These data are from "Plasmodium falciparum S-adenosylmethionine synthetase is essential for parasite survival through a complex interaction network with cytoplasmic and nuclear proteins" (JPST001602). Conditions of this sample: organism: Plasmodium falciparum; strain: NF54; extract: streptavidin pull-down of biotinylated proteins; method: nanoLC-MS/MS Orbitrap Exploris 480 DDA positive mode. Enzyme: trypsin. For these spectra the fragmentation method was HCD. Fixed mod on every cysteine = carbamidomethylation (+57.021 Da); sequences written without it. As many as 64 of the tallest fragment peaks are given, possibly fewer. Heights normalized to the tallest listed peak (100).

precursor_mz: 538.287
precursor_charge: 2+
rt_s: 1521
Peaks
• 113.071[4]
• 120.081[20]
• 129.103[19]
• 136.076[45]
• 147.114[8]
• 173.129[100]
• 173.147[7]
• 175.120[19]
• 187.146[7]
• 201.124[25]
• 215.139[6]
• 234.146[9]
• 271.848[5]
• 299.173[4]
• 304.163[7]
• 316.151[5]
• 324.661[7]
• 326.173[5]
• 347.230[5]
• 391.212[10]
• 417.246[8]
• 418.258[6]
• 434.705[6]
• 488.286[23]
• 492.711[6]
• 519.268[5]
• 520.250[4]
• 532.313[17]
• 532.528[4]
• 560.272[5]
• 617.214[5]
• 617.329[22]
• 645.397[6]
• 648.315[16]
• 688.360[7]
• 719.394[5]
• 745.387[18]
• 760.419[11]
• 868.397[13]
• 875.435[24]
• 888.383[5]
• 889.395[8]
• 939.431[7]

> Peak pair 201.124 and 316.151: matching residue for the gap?
Spacing 115.027 -> aspartate (D), residue mass 115.027.

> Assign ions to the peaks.
y1-H2O = 129.103 | y1 = 147.114 | a2 = 173.129 | b2 = 201.124 | y2 = 234.146 | internal IGGA = 299.173 | b3 = 316.151 | y3 = 347.230 | y6 = 532.313 | y7 = 645.397 | y8 = 760.419 | y9 = 875.435

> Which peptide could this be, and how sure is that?
SIDDIGGALSK [0.99]

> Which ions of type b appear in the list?
b2 and b3.